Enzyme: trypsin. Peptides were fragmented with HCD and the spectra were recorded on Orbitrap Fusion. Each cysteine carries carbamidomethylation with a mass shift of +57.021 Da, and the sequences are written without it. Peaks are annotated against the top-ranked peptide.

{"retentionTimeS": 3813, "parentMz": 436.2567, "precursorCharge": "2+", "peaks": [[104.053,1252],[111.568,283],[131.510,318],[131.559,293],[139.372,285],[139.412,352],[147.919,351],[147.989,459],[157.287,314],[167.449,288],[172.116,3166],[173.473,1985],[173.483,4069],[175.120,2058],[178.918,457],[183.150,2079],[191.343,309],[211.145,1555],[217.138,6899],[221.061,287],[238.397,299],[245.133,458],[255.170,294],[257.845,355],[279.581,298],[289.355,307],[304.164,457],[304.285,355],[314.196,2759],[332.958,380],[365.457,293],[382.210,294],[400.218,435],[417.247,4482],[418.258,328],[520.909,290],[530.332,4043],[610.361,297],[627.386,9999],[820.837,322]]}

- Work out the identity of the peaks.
  y1 +R 175.120; y2 +E 304.164; y3 +L 417.247; y4 +L 530.332; y5 +P 627.386; y5^2 314.196; b2 +ML 245.133; y3-17 400.218; y5-17 610.361; a2 217.138; LP-28 internal 183.150; LP internal 211.145; imm M 104.053

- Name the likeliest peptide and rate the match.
  MLPLLER (prob. 99%)

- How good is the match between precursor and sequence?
  The expected m/z is 436.2571, making the error -1.0 ppm.